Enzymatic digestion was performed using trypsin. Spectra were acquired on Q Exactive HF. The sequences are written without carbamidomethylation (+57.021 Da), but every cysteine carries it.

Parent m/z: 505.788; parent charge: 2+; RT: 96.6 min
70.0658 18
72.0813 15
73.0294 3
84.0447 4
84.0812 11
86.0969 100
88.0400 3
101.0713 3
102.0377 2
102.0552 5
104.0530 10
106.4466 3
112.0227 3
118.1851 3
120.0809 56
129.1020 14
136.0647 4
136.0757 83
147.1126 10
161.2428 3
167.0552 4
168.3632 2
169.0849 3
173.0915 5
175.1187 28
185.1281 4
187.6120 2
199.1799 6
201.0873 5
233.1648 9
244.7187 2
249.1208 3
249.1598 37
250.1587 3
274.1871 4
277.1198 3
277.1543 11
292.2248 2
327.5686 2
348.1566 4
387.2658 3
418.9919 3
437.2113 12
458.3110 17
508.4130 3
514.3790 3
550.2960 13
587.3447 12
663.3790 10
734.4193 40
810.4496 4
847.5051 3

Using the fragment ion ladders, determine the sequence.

Precursor (2+) at m/z 505.788: neutral mass 1009.561 Da.

Start at 19.018 (water plus a proton) and follow the y series from the C-terminus:
y1 175.1187: +156.1009 = R
y2 274.1871: +99.0684 = V
y3 387.2658: +113.0787 = L/I
y4 458.3110: +71.0452 = A
y5 587.3447: +129.0337 = E
y6 734.4193: +147.0746 = F
y7 847.5051: +113.0858 = L/I
From: last y ion; to: whole peptide (MH+); difference: 163.06 = Y

The peptide in the match is YLFEALVR, at 1009.560 Da by calculation. Note that the steps do not separate L from I.

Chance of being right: 0.99
Peak identities: 175.12: y1, 274.19: y2, 387.27: y3, 458.31: y4, 587.34: y5, 734.42: y6, 847.51: y7, 277.15: b2, 249.16: a2, 173.09: int(EA-CO), 185.13: int(AL), 201.09: int(EA), 249.12: int(FE-CO), 277.12: int(FE), 348.16: int(FEA), 72.08: imm(V), 84.04: imm(E-H2O), 86.10: imm(L/I), 102.06: imm(E), 120.08: imm(F), 136.08: imm(Y), 250.16: a2+i